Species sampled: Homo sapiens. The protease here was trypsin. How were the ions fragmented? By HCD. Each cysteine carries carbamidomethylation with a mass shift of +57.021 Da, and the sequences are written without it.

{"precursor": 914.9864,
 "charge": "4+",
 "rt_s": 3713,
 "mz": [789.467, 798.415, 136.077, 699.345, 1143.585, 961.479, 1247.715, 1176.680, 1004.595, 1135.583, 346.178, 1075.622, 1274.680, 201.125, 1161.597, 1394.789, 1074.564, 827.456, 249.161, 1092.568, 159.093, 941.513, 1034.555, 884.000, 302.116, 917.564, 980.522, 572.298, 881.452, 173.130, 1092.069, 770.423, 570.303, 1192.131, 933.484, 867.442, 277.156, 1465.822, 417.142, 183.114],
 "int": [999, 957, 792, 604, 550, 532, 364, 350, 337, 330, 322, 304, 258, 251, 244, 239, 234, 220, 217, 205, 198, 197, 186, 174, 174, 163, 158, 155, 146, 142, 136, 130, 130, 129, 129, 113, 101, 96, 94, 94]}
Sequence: DRLGQEVYLSLLSDWDLSTAFATASKPYLQLR (99%)
Formula: C166H258N42O51
Precursor error: +7.6 ppm
Explained intensity: 91%
Bond coverage: 20 of 31
Protein match: TBC1 domain family member 25 (TBC1D25, Q3MII6)
Position in protein: 90-121
Organism: Homo sapiens
Fragment assignments: 136.077 [immonium Y]; 159.093 [immonium W]; 173.130 [internal LS-CO]; 183.114 [internal LS-H2O]; 201.125 [internal LS]; 249.161 [internal YL-CO]; 277.156 [internal YL]; 302.116 [internal DW]; 417.142 [internal DWD]; 570.303 [b5+]; 572.298 [b10-H2O++]; 699.345 [b6+]; 770.423 [a7+]; 789.467 [y6+]; 798.415 [b7+]; 827.456 [y15++]; 884.000 [y16++]; 917.564 [y7+]; 933.484 [a8+]; 941.513 [y17++]; 961.479 [b8+]; 1004.595 [y8+]; 1034.555 [y18++]; 1074.564 [b9+]; 1092.069 [y19++]; 1092.568 [y19++ 13C]; 1135.583 [y20++]; 1143.585 [b10-H2O+]; 1161.597 [b10+]; 1176.680 [y10+]; 1192.131 [y21++]; 1247.715 [y11+]; 1274.680 [b11+]; 1394.789 [y12+]; 1465.822 [y13+]